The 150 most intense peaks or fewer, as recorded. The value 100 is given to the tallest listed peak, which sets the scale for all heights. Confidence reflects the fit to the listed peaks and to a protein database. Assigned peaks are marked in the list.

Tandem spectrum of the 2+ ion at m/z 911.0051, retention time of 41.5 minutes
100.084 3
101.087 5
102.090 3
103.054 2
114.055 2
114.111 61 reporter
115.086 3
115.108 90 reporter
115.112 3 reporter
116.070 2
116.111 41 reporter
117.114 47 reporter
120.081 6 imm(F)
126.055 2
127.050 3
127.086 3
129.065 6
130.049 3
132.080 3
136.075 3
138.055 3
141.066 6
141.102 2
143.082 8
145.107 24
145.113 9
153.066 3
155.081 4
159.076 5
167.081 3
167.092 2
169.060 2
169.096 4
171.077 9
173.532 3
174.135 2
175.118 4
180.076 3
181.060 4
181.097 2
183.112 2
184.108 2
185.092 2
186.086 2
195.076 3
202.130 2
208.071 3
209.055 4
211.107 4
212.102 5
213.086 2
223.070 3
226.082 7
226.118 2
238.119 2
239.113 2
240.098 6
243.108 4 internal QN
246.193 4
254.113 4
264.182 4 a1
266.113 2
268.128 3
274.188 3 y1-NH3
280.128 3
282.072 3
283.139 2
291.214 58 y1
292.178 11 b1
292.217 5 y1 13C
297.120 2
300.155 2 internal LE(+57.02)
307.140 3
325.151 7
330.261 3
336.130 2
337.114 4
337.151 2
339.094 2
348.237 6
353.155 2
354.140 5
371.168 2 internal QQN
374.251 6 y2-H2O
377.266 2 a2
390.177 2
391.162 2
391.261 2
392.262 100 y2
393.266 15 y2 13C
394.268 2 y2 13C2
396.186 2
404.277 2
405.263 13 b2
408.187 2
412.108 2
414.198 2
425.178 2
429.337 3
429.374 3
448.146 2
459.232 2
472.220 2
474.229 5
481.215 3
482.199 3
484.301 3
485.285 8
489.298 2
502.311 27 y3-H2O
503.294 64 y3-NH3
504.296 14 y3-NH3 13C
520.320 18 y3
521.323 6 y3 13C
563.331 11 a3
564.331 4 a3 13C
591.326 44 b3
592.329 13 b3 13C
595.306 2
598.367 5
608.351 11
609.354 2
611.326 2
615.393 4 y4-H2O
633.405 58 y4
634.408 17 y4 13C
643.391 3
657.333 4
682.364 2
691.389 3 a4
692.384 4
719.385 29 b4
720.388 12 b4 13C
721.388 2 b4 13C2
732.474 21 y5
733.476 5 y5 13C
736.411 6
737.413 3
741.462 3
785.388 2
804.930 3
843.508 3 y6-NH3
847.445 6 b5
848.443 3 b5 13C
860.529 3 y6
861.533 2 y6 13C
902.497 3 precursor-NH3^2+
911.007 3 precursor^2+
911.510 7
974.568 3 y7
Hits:
- (+144.10)-FLE(+57.02)QQNQVLQTK(+144.10) (90%)
Elemental formula: C75[13C]6H133N21[15N]2O24 | Theoretical neutral mass: 1820.0036 Da | Bond coverage: 11 of 11 | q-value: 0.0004 | Residues the ladder does not order: none

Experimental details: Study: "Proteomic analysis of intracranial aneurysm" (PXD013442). Sample source (organism): Homo sapiens. Experimental condition: material: brain vessel tissue; groups in itraq mix: control and three intracranial aneurysm subgroups (pooled). Proteolytic enzyme: trypsin. Run on LTQ Orbitrap, fragmented with HCD.